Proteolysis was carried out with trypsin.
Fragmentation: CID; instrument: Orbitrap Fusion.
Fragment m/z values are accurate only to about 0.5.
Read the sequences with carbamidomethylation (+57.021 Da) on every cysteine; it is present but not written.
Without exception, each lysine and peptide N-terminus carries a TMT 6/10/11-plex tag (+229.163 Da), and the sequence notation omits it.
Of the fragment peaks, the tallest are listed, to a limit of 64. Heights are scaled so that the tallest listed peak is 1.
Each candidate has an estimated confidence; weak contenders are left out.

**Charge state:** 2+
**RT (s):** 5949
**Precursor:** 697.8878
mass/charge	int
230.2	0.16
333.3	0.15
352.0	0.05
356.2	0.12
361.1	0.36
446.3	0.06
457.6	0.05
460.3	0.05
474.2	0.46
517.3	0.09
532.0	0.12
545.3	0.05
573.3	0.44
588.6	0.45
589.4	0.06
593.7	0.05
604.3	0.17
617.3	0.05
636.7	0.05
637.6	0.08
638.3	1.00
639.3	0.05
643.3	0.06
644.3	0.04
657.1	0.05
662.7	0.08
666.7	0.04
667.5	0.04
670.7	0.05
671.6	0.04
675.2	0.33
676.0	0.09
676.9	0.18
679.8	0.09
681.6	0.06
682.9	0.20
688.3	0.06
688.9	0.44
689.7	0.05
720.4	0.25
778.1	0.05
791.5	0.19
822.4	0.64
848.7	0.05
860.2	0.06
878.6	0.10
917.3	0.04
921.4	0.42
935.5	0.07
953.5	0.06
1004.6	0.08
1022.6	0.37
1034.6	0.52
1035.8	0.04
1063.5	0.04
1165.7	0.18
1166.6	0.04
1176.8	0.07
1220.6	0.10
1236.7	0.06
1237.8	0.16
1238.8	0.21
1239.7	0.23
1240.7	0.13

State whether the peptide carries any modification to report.
No modifications to list.

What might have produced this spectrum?
MLVFASGSPTR
How sure: near certain, 99%

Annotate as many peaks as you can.
333.3: a1
356.2: y3-NH3
361.1: b1
446.3: a2
460.3: y4
474.2: b2
517.3: y5
545.3: a3
573.3: b3
604.3: y6
675.2: y7
688.9: parent-H2O++
720.4: b4
791.5: b5
822.4: y8
878.6: b6
921.4: y9
935.5: b7
1004.6: b8-H2O
1022.6: b8
1034.6: y10
1035.8: y10 isotope
1220.6: b10

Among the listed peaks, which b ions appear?
b1, b2, b3, b4, b5, b6, b7, b8 and b10.

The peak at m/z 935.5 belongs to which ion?
What appears at m/z 935.5 is b7, namely the first 7 residues (MLVFASG), charge 1+.